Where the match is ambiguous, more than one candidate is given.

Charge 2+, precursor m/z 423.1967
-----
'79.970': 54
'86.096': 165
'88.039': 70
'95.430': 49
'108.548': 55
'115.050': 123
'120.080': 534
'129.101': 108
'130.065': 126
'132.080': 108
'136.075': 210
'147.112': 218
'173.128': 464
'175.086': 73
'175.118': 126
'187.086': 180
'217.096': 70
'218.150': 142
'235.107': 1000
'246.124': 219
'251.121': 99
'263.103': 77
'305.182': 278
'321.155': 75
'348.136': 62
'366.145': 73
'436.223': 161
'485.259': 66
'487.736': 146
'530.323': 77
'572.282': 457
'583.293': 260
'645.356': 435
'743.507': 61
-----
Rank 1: DFFMSAK (very strong)
PTMs: none
Molecular formula: C39H56N8O11S
Theoretical neutral mass: 844.3789 Da
Precursor error: -0.1 ppm
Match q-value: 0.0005
Observed mass: 844.379 Da
What each peak is: 88.039 is a1, 120.080 is immonium F, 129.101 is y1-H2O, 147.112 is y1, 218.150 is y2, 235.107 is a2, 263.103 is b2, 305.182 is y3, 436.223 is y4, 583.293 is y5

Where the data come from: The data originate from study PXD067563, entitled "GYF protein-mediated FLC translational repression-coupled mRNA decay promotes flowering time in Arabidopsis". The material is from Arabidopsis thaliana. Conditions of this sample: material: seedlings; time: 1 week old; genotype: wild type; treatment: GFP-Trap pull-down; extract: GFP-Trap immunoprecipitate, on-bead digest. Proteins were subjected to digestion with trypsin. These are HCD spectra acquired on Orbitrap Eclipse.